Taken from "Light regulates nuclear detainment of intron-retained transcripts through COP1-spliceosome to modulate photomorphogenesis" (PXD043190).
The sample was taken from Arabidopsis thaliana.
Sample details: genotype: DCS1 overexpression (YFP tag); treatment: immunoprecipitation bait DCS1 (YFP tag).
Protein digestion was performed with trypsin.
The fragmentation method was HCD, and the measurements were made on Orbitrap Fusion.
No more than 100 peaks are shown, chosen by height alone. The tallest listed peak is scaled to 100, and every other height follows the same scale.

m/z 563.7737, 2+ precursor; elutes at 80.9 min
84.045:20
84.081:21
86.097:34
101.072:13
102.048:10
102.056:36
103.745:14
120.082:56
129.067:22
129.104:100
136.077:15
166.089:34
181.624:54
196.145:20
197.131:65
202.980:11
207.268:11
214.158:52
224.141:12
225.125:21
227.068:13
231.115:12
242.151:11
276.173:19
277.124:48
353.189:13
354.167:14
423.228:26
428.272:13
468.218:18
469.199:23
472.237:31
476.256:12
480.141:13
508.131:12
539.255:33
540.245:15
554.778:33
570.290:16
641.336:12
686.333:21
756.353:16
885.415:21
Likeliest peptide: QIEDAFKEF
Reliability: 0.99
Modified residues: none; Calculated mass: 1125.5342 Da; Precursor mass error: -1.2 ppm; Intensity explained: 64%; Bonds covered: 6 of 8; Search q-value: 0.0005; From protein: V-type proton ATPase subunit F (VHA-F, Q9ZQX4); Measured neutral mass: 1125.533 Da; Cleavage: one end was not made by the enzyme; Residues whose order the peaks leave open: Q1-I2, K7-E8
Peak identities: 84.045 -> imm. E-H2O; 84.081 -> imm. K-NH3; 86.097 -> imm. L/I; 101.072 -> a1; 102.056 -> imm. E; 120.082 -> imm. F; 166.089 -> y1; 214.158 -> a2; 224.141 -> b2-H2O; 225.125 -> b2-NH3; 242.151 -> b2; 276.173 -> FK internal; 277.124 -> y2-H2O; 353.189 -> b3-H2O; 354.167 -> b3-NH3; 423.228 -> y3; 468.218 -> b4-H2O; 469.199 -> b4-NH3; 472.237 -> b8-H2O++; 476.256 -> AFKE internal; 539.255 -> b5-H2O; 540.245 -> b5-NH3; 554.778 -> precursor-H2O++; 570.290 -> y4; 641.336 -> y5; 686.333 -> b6-H2O; 756.353 -> y6; 885.415 -> y7